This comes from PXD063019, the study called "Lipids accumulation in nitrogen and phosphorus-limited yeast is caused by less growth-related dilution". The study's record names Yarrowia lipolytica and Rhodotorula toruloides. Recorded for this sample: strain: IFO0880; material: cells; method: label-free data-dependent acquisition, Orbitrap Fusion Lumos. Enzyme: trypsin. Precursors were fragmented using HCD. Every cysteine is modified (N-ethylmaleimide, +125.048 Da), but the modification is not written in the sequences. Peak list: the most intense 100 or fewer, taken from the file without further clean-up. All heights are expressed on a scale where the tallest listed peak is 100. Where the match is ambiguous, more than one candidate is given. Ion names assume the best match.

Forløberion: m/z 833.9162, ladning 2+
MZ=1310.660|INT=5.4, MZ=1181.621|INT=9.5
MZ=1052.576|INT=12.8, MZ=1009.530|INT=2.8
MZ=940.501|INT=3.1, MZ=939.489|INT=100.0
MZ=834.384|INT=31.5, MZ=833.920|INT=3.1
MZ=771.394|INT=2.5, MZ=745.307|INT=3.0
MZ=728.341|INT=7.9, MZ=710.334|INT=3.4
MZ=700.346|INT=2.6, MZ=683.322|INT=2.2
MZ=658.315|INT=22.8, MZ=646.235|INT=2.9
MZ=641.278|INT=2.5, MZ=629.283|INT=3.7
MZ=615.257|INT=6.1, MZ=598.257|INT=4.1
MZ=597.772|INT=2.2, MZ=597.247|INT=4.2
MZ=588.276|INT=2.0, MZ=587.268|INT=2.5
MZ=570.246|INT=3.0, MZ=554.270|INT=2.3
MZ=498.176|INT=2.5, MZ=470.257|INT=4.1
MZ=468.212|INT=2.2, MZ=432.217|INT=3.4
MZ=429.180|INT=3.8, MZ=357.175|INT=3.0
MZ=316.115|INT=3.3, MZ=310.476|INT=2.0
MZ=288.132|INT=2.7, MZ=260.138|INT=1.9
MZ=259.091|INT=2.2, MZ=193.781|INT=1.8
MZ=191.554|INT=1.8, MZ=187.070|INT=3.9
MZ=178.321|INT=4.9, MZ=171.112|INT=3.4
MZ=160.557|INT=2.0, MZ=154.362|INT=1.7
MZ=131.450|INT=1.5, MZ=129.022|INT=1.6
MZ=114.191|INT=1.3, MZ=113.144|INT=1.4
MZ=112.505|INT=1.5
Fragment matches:
171.112: b2
187.070: GE internal
259.091: EE internal
316.115: GEE internal
357.175: b4
432.217: y4
468.212: b5-H2O
470.257: y9 2+
587.268: a6
597.247: b6-H2O
615.257: b6
641.278: y6-NH3
658.315: y6
700.346: a7
710.334: b7-H2O
728.341: b7
771.394: y7
833.920: prec 2+
939.489: y9
940.501: y9 isotope
1009.530: b10
1052.576: y10
1181.621: y11
1310.660: y12
ID: AVGEEELPALPEGAER
Estimated confidence: 99%
Mods: none; Formula: C71H115N19O27; Calculated mass: 1665.8210 Da; Share of listed intensity explained: 71%; Backbone bonds with an ion: 8 of 15; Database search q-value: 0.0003; Source protein: RNA helicase (FGENESH: predicted gene_2.18, A0A0K3C806); Position in protein: 735-750; Observed mass: 1665.818 Da